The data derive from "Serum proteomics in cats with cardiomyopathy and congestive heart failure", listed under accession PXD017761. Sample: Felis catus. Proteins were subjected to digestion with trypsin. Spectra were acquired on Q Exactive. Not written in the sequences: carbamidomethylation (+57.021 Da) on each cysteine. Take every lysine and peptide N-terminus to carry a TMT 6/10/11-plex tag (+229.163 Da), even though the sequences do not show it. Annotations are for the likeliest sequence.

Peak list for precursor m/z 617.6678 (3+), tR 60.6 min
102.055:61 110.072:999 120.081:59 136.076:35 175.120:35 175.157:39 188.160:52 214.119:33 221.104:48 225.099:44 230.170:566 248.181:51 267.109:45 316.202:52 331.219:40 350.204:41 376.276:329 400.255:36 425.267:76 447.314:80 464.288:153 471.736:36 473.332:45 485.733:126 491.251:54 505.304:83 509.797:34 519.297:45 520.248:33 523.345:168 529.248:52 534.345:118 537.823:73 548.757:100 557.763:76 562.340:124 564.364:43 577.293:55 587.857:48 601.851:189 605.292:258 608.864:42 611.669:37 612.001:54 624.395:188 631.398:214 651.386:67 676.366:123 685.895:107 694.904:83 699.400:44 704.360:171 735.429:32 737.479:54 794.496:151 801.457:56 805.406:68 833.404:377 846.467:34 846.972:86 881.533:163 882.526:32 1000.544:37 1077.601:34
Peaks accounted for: 376.276 -> y1 +K; 523.345 -> y2 +F; 624.395 -> y3 +T; 737.479 -> y4 +L; 794.496 -> y5 +G; 881.533 -> y6 +S; 509.797 -> y7(2+) +H; 331.219 -> b1 +T; 491.251 -> b2 +C; 605.292 -> b3 +N; 704.360 -> b4 +V; 833.404 -> b5 +E; 485.733 -> b6(2+) +H; 529.248 -> b7(2+) +S; 557.763 -> b8(2+) +G; 520.248 -> b7-H2O(2+); 548.757 -> b8-H2O(2+); 577.293 -> a3; 676.366 -> a4; 805.406 -> a5; 611.669 -> prec-H2O(3+); 612.001 -> prec-NH3(3+); 214.119 -> int(NV); 225.099 -> int(HS); 267.109 -> int(EH); 102.055 -> immonium E; 110.072 -> immonium H; 120.081 -> immonium F; 230.170 -> whole tag
Top candidate: TCNVEHSGLTFK
Posterior probability: 99%
Modified residues: only the fixed ones | Elemental formula: C75[13C]8H133N19[15N]2O24S | Calculated mass: 1849.9762 Da | Mass error: +2.9 ppm | Explained intensity: 66% | Protein: Ig-like domain-containing protein (A0ABI7Y275) | Protein positions: 174-185 | Organism: Felis catus | Peptide ends: one end was not made by the enzyme | Order taken from the database: none